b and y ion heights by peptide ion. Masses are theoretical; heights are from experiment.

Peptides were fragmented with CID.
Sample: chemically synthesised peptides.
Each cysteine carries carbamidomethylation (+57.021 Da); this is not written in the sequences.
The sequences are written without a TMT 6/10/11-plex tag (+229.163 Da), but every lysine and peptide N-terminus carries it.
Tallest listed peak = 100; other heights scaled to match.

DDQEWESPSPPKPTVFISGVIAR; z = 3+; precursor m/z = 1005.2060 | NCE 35
856.027,100 "y14 2+";
948.069,49 "y16 2+";
1159.683,47 "y11";
927.967,27 "b12 2+";
961.583,25 "y9";
1497.670,20 "b11";
460.224,18 "b2";
758.974,18 "y12 2+";
903.405,18 "b5";
991.585,18 "y17 2+";
1032.447,18 "b6";
1149.146,18 "y19 2+";
899.543,16 "y15 2+";
1119.479,16 "b7";
717.325,14 "b4";
1278.655,14 "b19 2+";
807.501,12 "y13 2+";
1303.564,12 "b9";
515.330,10 "y5";
588.283,10 "b3";
1056.107,10 "y18 2+";
1277.697,10 "y21 2+";
976.494,8 "b13 2+";
1150.086,8 "b16 2+";
345.197,6 "b1";
715.446,6 "y7";
862.515,6 "y8";
1062.631,6 "y10";
1854.927,6 "b12";
1027.018,4 "b14 2+";
1335.210,4 "y22 2+";
1613.994,4 "y13";
1711.047,4 "y14";
359.240,2 "y3";
602.362,2 "y6";
1076.552,2 "b15 2+";
1328.189,2 "b20 2+";
1420.250,2 "b22 2+";
1895.132,2 "y16"

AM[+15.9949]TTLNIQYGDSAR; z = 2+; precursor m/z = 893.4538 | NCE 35
1453.719,100 "b11";
333.188,96 "y3";
877.465,42 "b6";
763.422,38 "b5";
668.300,35 "y6";
1338.693,33 "b10";
796.358,31 "y7";
1118.608,31 "b8";
1281.671,31 "b9";
301.207,29 "b1";
1023.485,29 "y9";
990.549,27 "b7";
1237.617,27 "y11";
1611.789,27 "b13";
505.237,25 "y5";
1485.700,20 "y13";
650.338,18 "b4";
909.442,18 "y8";
1136.569,18 "y10";
1540.751,16 "b12";
448.243,15 "b2";
549.290,13 "b3";
669.836,2 "y12 2+";
743.354,2 "y13 2+"

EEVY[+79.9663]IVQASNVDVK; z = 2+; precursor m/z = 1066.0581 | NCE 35
475.344,100 "y2";
1042.506,88 "b6";
943.438,67 "b5";
1170.565,67 "b7";
890.514,64 "y6";
961.552,62 "y7";
1656.772,60 "b12";
376.276,59 "y1";
1188.679,46 "y9";
1241.602,46 "b8";
1755.840,42 "b13";
1089.610,41 "y8";
830.353,36 "b4";
590.371,35 "y3";
1301.763,33 "y10";
488.255,32 "b2";
1541.745,31 "b11";
587.324,30 "b3";
803.482,30 "y5";
359.213,27 "b1";
1544.792,23 "y11";
1643.861,15 "y12";
1442.677,11 "b10";
1772.903,11 "y13";
822.434,10 "y12 2+";
689.440,9 "y4";
772.900,7 "y11 2+";
1328.634,5 "b9";
481.279,3 "y7 2+";
545.309,2 "y8 2+";
651.385,1 "y10 2+"

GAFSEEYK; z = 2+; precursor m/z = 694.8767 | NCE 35
1031.525,100 "y6";
850.414,95 "b6";
539.339,90 "y2";
668.382,80 "y3";
376.276,58 "y1";
358.229,48 "b2";
884.456,48 "y5";
721.372,45 "b5";
1102.562,45 "y7";
1013.478,41 "b7";
505.297,34 "b3";
592.329,29 "b4";
287.192,16 "b1";
797.424,15 "y4";
399.216,9 "y4 2+";
551.785,5 "y7 2+";
516.266,4 "y6 2+";
442.732,2 "y5 2+"

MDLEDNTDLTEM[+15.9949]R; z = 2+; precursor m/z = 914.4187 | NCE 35
833.391,100 "b5";
1163.509,86 "b8";
476.238,57 "b2";
665.329,57 "y5";
995.446,43 "y8";
718.364,14 "b4";
1352.600,14 "y11";
1506.683,14 "b11"

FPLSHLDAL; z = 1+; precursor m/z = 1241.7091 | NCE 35
1039.577,100 "b7";
865.478,41 "y8";
1110.615,38 "b8";
811.466,26 "b5";
924.550,25 "b6";
674.407,13 "b4";
587.375,10 "b3";
377.239,3 "b1";
568.309,3 "y5";
655.341,3 "y6";
474.291,2 "b2"

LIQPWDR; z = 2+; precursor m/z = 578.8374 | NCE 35
982.556,100 "b6";
456.338,57 "b2";
814.421,53 "y6";
584.397,51 "b3";
343.254,49 "b1";
175.119,23 "y1";
867.529,21 "b5";
701.337,18 "y5";
573.278,15 "y4";
290.146,3 "y2";
476.225,3 "y3";
681.450,3 "b4"

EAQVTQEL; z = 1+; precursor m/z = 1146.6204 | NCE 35
558.308,100 "b3";
657.377,81 "b4";
1015.526,53 "b7";
758.425,45 "b5";
886.483,40 "b6";
430.250,28 "b2";
359.213,21 "b1";
788.415,1 "y7"